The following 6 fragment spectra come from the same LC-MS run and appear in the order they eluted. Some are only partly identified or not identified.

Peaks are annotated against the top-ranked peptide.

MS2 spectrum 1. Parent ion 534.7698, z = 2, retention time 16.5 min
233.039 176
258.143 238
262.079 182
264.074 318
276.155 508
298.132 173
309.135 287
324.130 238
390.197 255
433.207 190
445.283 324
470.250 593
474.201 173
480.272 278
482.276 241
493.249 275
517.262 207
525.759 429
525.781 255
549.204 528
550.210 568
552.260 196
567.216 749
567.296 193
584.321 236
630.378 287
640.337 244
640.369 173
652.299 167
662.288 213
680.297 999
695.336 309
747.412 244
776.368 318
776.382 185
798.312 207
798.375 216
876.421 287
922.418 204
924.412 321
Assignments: 276.155 (y2+ +EK), 630.378 (y5+ +QLI), 470.250 (y7++ +H[Carbamidomethyl]D), 324.130 (b2+ +EH[Carbamidomethyl]), 567.216 (b4+ +DQ), 680.297 (b5+ +L), 922.418 (b7+ +IE), 258.143 (y2-H2O+), 549.204 (b4-H2O+), 662.288 (b5-H2O+), 776.368 (b6-NH3+), 652.299 (a5+), 525.759 (parent-H2O++)
Candidate sequences:
#1 EH[Carbamidomethyl]DQLIEK [fair, 70%]
Neutral mass: 1067.525 Da

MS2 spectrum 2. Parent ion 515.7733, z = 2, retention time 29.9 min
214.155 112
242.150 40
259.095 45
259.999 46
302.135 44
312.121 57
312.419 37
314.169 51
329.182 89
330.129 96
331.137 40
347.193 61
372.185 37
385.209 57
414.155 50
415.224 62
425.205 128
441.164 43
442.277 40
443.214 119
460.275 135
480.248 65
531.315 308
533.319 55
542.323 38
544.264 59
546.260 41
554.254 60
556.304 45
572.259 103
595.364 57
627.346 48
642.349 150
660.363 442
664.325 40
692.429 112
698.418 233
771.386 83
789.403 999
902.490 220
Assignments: 347.193 (y3+ +EAK), 460.275 (y4+ +L), 531.315 (y5+ +A), 660.363 (y6+ +E), 789.403 (y7+ +E), 902.490 (y8+ +L), 242.150 (b2+ +[Carbamidomethyl]-AL), 329.182 (y3-H2O+), 642.349 (y6-H2O+), 771.386 (y7-H2O+), 214.155 (a2+), 259.095 (int EE), 312.121 (int EEA-H2O), 314.169 (int EAL), 330.129 (int EEA), 385.209 (int ALEA), 443.214 (int LEEA)
Candidate sequences:
#1 [Carbamidomethyl]-ALEEALEAK [fair, 70%]
Neutral mass: 1029.532 Da

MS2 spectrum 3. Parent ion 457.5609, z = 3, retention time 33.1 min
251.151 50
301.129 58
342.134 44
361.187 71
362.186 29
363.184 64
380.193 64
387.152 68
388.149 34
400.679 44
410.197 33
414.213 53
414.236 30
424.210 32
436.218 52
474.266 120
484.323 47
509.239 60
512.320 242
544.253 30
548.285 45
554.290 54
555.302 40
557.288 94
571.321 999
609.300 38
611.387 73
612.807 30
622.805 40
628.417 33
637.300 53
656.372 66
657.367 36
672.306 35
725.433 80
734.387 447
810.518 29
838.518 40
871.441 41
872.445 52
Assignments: 361.187 (y3+ +GER), 474.266 (y4+ +L), 571.321 (y5+ +P), 734.387 (y6+ +Y), 871.441 (y7+ +H), 436.218 (y7++), 557.288 (y9++ +EL), 387.152 (b3+ +[Carbamidomethyl]-AEE), 637.300 (b5+ +LH), 400.679 (b6++ +Y), 554.290 (y5-NH3+), 548.285 (y9-H2O++), 612.807 (y10-H2O++), 609.300 (a5+), 251.151 (int LH), 301.129 (int HY), 362.186 (int ELH-H2O), 380.193 (int ELH), 414.213 (int LHY), 509.239 (int EELH)
Candidate sequences:
#1 [Carbamidomethyl]-AEELHYPLGER [fair, 70%]
Neutral mass: 1369.661 Da

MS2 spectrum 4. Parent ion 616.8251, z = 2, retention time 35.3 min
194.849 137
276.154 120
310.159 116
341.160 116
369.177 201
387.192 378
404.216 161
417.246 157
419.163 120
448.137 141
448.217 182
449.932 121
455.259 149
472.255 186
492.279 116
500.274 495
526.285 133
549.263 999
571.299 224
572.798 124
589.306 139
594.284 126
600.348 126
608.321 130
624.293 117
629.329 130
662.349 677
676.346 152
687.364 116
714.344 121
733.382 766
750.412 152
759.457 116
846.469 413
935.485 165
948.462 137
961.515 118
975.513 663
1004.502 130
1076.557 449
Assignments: 448.217 (y4+), 549.263 (y5+ +T), 662.349 (y6+ +L), 733.382 (y7+ +A), 846.469 (y8+ +L), 975.513 (y9+ +E), 1076.557 (y10+ +T), 387.192 (b3+ +[Carbamidomethyl]-VTE), 500.274 (b4+ +L), 571.299 (b5+ +A), 369.177 (b3-H2O+), 608.321 (parent-NH3++)
Candidate sequences:
#1 [Carbamidomethyl]-VTELALTASDR [good, 90%]
Neutral mass: 1231.636 Da
Order not fixed by the main ion series: A8-R11

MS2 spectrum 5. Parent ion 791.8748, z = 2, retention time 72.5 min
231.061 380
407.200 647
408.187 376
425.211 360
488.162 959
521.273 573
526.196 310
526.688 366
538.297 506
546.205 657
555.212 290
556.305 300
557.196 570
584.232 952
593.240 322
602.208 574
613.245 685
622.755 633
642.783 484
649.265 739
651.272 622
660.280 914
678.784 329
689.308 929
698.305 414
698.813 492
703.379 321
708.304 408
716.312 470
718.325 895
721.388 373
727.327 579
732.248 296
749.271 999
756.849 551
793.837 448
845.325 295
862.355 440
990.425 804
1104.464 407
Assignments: 721.388 (y6+), 231.061 (b2+ +DD), 488.162 (b4+ +EQ), 602.208 (b5+ +N), 749.271 (b6+ +F), 862.355 (b7+ +I), 990.425 (b8+ +Q), 1104.464 (b9+ +N), 703.379 (y6-H2O+), 732.248 (b6-NH3+), 845.325 (b7-NH3+)
Candidate sequences:
#1 DDEQNFIQNLSLF [firm, 99%]
Neutral mass: 1581.735 Da
Cleavage: one end was not made by the enzyme
Order not fixed by the main ion series: E3-Q4, L10-F13

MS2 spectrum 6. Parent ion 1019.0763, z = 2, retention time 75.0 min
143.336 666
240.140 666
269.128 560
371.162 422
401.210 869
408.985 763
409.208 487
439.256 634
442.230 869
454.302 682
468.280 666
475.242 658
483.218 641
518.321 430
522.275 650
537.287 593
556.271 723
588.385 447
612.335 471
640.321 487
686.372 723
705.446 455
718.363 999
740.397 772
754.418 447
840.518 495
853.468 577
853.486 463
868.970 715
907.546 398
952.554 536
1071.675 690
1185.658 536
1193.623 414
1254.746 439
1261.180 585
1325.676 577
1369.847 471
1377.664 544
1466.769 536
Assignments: nothing assigned
Candidate sequences: unidentified
Neutral mass: 2036.138 Da

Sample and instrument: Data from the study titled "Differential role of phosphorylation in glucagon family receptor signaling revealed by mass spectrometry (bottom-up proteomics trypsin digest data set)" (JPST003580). The origin of the sample is Homo sapiens. Sample conditions: strain: FreeStyle 293-F; material: cells; treatment: vehicle (DMSO); time: 10 min. The proteins underwent trypsin digestion.